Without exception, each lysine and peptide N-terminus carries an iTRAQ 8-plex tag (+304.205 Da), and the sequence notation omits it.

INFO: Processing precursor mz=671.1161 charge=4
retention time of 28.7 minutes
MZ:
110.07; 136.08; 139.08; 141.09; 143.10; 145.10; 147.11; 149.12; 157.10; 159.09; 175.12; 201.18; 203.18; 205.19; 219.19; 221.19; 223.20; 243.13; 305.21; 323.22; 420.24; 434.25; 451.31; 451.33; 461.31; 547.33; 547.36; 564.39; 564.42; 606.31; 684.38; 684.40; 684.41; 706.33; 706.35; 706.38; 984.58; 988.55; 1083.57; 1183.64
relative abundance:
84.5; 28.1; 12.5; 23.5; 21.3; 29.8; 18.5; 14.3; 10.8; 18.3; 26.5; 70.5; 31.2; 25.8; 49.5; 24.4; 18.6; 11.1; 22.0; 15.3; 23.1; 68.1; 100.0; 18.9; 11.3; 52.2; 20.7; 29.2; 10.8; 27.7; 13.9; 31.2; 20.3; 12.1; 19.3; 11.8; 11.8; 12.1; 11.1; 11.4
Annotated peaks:
451.31	y1 +K
564.39	y2 +L
984.58	y6
434.25	b1 +E
547.33	b2 +L
684.40	b3 +H
1083.57	b7
606.31	b8^2 +Q
110.07	immonium H
Match: ELHVGENQIEMLGPEHLK 90%
Mods: only the fixed ones
Precursor mass error: -4.3 ppm
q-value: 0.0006
Protein match: Leucine rich repeat containing 40 (LRRC40, A0ABI7ZHK5)
Protein's organism: Felis catus
Order not shown by the fragments: V4-N7, I9-L12, G13-H16

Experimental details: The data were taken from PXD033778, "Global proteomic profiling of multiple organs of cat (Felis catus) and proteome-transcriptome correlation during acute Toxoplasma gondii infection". The sample comes from Felis catus. The proteins were cleaved with trypsin. The spectra were recorded on TripleTOF 5600.